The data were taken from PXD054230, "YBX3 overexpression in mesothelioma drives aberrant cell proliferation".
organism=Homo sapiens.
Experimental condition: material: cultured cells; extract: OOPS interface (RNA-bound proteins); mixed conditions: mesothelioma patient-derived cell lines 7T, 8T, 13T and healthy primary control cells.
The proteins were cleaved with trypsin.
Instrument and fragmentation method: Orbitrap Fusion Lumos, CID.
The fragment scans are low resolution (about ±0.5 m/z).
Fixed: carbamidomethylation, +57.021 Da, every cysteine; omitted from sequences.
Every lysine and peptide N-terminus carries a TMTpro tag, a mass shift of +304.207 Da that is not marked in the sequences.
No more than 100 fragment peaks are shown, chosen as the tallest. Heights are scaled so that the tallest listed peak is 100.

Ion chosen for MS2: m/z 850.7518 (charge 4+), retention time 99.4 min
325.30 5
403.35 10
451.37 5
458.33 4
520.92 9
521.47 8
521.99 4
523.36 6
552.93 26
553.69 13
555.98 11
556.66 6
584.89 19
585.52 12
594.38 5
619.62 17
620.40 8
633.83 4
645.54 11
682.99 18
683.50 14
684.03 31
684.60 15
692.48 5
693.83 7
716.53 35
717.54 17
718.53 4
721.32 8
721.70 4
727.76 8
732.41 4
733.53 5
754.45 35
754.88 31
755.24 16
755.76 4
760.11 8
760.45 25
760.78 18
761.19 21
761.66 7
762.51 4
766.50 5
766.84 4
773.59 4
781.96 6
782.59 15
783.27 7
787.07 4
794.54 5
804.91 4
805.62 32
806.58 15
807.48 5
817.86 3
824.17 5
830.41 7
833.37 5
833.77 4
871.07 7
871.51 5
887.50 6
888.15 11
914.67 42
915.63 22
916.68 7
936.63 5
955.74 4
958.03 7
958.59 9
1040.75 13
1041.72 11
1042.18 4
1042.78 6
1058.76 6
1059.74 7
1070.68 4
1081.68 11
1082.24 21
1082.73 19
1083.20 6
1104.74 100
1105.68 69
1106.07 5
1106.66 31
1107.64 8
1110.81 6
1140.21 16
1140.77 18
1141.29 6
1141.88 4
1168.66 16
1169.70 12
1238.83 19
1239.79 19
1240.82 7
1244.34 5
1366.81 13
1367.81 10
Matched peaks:
451.37: y1 +K
805.62: y4 +PQE
403.35: y4(2+)
936.63: y5 +M
1104.74: y7 +PA
552.93: y7(2+)
1081.68: y18(2+)
645.54: b4
716.53: b5 +A
914.67: b7 +PT
1110.81: b9 +PV
555.98: b9(2+)
1238.83: b10 +Q
717.54: b5 iso1
806.58: y4 iso1
915.63: b7 iso1
1105.68: y7 iso1
1239.79: b10 iso1
Call: AVAVAPTPVQPPIIVAPVATVPAMPQEK
Confidence in the match: 90%
Could also be: n/a
Elemental formula: C145[13C]14H265N33[15N]4O41S
Calculated mass: 3398.9861 Da
Intensity explained: 36%
Backbone bonds with an ion: 9 of 27
Source protein: Ribosome-binding protein 1 (RRBP1, Q9P2E9)
Location: 104-131
Taxon: Homo sapiens
Observed mass: 3398.978 Da